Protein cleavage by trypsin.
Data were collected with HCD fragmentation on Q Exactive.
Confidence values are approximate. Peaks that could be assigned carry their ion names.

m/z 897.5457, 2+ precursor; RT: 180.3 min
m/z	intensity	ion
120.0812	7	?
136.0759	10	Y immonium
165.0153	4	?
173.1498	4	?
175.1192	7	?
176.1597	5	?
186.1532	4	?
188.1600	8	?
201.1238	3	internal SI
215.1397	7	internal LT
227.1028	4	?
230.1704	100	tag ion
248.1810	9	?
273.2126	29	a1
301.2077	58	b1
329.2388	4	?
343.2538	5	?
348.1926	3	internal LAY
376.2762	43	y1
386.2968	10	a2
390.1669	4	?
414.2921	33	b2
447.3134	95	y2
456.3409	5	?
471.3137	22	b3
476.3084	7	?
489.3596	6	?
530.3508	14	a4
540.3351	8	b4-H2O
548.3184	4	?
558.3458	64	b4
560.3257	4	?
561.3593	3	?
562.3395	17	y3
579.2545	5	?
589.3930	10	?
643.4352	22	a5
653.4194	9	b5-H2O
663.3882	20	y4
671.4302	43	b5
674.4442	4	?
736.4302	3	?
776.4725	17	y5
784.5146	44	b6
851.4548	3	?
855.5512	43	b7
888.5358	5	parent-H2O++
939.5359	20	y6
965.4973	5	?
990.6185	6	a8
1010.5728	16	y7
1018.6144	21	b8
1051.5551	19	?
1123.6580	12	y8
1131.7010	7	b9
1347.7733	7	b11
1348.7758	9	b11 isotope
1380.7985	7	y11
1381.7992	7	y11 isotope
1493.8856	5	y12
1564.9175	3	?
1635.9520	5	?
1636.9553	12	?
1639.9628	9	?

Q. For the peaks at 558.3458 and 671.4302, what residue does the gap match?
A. For a gap of 113.0844, the match is leucine or isoleucine (L/I), with residue mass 113.0841.

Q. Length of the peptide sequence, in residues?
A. Length: 13 residues.

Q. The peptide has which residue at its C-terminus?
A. Lysine, i.e. K.

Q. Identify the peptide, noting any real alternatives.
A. (tmt)-ALGSILAYLTDAK(tmt)
Confidence in the match: 99%

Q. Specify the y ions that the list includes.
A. y1, y2, y3, y4, y5, y6, y7, y8, y11 and y12.

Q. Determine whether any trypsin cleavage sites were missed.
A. No, none.

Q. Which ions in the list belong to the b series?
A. b1, b2, b3, b4, b5, b6, b7, b8, b9 and b11.

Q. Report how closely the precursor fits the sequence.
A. The m/z calculates to 897.5425, so the error is +3.6 ppm.